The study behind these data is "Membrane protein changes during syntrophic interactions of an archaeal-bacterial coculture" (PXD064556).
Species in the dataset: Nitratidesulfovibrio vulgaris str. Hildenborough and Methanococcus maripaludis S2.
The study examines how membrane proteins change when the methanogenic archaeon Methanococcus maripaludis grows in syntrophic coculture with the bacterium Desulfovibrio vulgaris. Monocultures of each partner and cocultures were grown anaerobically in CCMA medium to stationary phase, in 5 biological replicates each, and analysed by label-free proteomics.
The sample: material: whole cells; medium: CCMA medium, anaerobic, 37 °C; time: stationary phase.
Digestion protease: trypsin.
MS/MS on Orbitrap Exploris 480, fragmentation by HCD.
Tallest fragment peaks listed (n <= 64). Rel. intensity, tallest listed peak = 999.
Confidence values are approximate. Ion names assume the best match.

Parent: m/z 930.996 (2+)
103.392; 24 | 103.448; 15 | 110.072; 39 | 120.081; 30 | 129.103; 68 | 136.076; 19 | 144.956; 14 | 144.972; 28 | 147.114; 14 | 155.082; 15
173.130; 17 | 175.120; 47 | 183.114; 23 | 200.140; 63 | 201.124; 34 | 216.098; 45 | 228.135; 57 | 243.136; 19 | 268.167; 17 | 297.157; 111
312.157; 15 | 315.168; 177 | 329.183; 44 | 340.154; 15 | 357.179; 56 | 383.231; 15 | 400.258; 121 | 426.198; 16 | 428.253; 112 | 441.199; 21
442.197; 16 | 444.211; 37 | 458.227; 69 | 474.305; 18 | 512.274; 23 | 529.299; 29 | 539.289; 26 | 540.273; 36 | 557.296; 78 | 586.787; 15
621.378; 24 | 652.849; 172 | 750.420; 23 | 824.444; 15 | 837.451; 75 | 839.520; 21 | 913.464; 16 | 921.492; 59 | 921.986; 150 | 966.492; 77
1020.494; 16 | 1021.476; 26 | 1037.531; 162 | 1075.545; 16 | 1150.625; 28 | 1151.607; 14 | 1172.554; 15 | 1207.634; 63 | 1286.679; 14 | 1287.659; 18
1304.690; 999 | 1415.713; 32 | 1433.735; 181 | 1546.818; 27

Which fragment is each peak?
* 175.120 = y1
* 474.305 = y4
* 621.378 = y5
* 750.420 = y6
* 837.451 = y7
* 966.492 = y8
* 1037.531 = y9
* 1150.625 = y10
* 1207.634 = y11
* 1304.690 = y12
* 652.849 = y12²⁺
* 1433.735 = y13
* 1546.818 = y14
* 201.124 = b2
* 315.168 = b3
* 428.253 = b4
* 557.296 = b5
* 1286.679 = y12-H2O
* 1287.659 = y12-NH3
* 1415.713 = y13-H2O
* 183.114 = b2-H2O
* 297.157 = b3-H2O
* 539.289 = b5-H2O
* 540.273 = b5-NH3
* 173.130 = a2
* 400.258 = a4
* 529.299 = a5
* 921.986 = p-H2O²⁺
* 155.082 = int PG
* 200.140 = int NI-CO
* 216.098 = int TN
* 228.135 = int NI
* 243.136 = int IE
* 268.167 = int PGL
* 329.183 = int TNI
* 357.179 = int NIE
* 458.227 = int TNIE
* 120.081 = immonium F

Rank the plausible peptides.
VTNIEPGLAESEFSVIR (99%)

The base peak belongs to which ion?
The ion y12 accounts for m/z 1304.690: the last 12 residues (PGLAESEFSVIR), charge 1+.

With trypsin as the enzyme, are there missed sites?
No.

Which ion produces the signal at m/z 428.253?
Peak at m/z 428.253, assigned b4: the first 4 residues (VTNI), charge 1+.

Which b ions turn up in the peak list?
b2, b3, b4 and b5.